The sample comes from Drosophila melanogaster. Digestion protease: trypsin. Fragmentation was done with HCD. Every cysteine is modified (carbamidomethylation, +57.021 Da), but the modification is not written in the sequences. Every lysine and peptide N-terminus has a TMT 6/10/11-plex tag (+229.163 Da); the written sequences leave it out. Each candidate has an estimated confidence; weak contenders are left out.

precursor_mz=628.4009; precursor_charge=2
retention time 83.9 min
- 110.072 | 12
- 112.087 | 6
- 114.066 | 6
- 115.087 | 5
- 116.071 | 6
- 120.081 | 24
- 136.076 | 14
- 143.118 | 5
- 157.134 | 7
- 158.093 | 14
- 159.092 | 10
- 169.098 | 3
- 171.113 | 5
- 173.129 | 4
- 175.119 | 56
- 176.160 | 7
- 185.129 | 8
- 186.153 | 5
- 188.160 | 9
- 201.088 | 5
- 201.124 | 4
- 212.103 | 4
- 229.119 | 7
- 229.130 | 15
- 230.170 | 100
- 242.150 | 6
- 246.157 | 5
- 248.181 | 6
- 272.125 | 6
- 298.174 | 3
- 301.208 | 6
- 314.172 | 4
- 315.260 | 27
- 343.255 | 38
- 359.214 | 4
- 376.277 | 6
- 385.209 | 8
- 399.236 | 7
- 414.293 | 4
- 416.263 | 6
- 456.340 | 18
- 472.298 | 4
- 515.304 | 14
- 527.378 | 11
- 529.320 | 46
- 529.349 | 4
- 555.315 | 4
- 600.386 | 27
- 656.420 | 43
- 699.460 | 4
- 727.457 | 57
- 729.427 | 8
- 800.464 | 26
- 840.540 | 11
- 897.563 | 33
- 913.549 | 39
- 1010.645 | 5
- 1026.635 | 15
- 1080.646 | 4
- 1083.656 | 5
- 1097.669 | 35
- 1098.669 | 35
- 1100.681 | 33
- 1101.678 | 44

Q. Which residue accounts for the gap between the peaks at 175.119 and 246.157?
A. Taking the difference yields 71.038, in agreement with alanine (A), residue mass 71.037.

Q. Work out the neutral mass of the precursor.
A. Neutral mass = 2 × (m/z − 1.00728) = 1254.787 Da.

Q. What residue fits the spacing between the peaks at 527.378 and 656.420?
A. For a gap of 129.042, the match is glutamate (E), with residue mass 129.043.

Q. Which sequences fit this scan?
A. LLAEAIGLAR
Probability correct: 0.99
Other candidates: -

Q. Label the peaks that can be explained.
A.
imm. R-NH3	112.087
internal IG-CO	143.118
internal LA-CO	157.134
y1-NH3	158.093
internal IG	171.113
y1	175.119
internal LA	185.129
internal AE	201.088
y2-NH3	229.130
whole tag	230.170
internal AIG	242.150
y2	246.157
internal AEA	272.125
internal LAE	314.172
a1	315.260
b1	343.255
internal LAEA	385.209
y4-NH3	399.236
y4	416.263
b2	456.340
b3	527.378
y5	529.349
y6	600.386
b4	656.420
a5	699.460
b5	727.457
y7	729.427
y8	800.464
b6	840.540
b7	897.563
y9	913.549
b8	1010.645

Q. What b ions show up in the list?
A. b1, b2, b3, b4, b5, b6, b7 and b8.

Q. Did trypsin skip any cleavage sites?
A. None present.

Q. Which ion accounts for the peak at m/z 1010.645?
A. That's b8 at m/z 1010.645, in other words the first 8 residues (LLAEAIGL), charge 1+.

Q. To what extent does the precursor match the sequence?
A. The m/z should be 628.4004 in theory, so the error is +0.8 ppm.